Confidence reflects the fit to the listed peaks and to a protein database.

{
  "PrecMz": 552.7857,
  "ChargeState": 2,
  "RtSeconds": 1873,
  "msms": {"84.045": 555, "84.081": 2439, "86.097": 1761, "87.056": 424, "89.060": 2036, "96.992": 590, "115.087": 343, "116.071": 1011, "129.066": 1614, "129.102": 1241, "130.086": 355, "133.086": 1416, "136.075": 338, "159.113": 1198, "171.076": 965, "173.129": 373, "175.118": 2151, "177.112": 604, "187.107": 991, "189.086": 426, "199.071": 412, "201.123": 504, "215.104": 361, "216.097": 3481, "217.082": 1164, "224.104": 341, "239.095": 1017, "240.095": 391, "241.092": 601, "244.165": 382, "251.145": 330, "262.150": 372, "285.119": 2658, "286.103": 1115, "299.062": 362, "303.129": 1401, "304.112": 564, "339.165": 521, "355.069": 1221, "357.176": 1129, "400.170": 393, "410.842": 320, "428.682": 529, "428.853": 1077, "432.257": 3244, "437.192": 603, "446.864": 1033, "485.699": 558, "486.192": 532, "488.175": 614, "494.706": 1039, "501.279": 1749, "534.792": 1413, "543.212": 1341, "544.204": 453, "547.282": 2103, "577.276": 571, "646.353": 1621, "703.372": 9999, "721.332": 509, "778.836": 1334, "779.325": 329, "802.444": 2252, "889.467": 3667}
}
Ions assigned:
| m/z | ion |
|---|---|
| 175.118 | y_1 |
| 262.150 | y_2 |
| 432.257 | y_4 |
| 547.282 | y_5 |
| 646.353 | y_6 |
| 703.372 | y_7 |
| 802.444 | y_8 |
| 889.467 | y_9 |
| 216.097 | b_2 |
| 303.129 | b_3 |
| 199.071 | b_2-NH3 |
| 285.119 | b_3-H2O |
| 286.103 | b_3-NH3 |
| 159.113 | internal SV-CO |
| 173.129 | internal IS-CO |
| 187.107 | internal SV |
| 201.123 | internal IS |
| 215.104 | internal VD |
| 86.097 | imm. L/I |
| 87.056 | imm. N |
Top hit: TNSVGVDGISR
Estimated confidence: 0.99
Other candidates: none close
Formula: C44H77N15O18
Calculated mass: 1103.5571 Da
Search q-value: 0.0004
Protein match: ArfGAP with SH3 domain, ankyrin repeat and PH domain 2 (Asap2, E9PX52)
Position in protein: 807-817
Stretches of unproven order: T1-N2, G8-I9

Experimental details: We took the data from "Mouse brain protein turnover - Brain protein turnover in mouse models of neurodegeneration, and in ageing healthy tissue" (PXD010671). The material is from Mus musculus. Sample details: medium: heavy lysine (13C6-lysine) diet. Proteins were subjected to digestion with trypsin. The instrument in this experiment was Q Exactive; ions were fragmented by HCD.